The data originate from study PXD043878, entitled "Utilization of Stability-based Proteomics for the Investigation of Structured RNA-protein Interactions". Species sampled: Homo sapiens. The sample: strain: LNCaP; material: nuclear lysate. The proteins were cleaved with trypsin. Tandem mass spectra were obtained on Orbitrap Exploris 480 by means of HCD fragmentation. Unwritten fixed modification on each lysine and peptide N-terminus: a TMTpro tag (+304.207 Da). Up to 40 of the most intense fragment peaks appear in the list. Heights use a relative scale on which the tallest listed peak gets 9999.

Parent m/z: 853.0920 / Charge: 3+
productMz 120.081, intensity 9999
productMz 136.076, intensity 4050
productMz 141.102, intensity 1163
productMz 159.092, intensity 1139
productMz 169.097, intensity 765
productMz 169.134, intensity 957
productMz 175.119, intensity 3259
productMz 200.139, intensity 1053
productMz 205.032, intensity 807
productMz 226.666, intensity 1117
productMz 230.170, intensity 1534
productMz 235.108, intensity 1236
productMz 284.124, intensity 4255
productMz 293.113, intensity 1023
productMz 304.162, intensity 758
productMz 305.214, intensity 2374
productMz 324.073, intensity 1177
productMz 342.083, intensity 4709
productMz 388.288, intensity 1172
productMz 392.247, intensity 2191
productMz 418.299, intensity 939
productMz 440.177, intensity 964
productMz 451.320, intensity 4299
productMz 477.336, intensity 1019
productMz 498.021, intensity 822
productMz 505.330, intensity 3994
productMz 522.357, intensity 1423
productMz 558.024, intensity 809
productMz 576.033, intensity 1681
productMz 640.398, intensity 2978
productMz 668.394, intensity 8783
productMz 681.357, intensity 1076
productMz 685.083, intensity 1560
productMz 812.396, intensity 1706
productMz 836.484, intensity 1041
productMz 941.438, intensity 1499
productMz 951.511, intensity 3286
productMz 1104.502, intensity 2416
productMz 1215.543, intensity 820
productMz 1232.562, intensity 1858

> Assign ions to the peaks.
immonium F = 120.081 | b3 = 668.394 | internal-PAD = 284.124 | immonium Y = 136.076 | b2 = 505.330 | b6 = 951.511 | y1 = 175.119 | a3 = 640.398 | y8 = 1104.502 | tag ion = 305.214 | b1 = 392.247 | y9 = 1232.562 | y6 = 812.396 | y7 = 941.438 | internal-PA-CO = 141.102 | y5 = 681.357 | b5 = 836.484 | internal-YE = 293.113 | a2 = 477.336 | y9-NH3 = 1215.543 | internal-PA = 169.097 | y2 = 304.162

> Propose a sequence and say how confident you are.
{"SLYPADFNIQYEMYTIER": "99%"}

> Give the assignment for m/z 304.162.
m/z 304.162 represents y2, namely the last 2 residues (ER), charge 1+.

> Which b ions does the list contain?
b1, b2, b3, b5 and b6.

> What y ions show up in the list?
y1, y2, y5, y6, y7, y8 and y9.

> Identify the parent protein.
Integrator complex subunit 10 (INTS10, Q9NVR2), residues 34 to 51.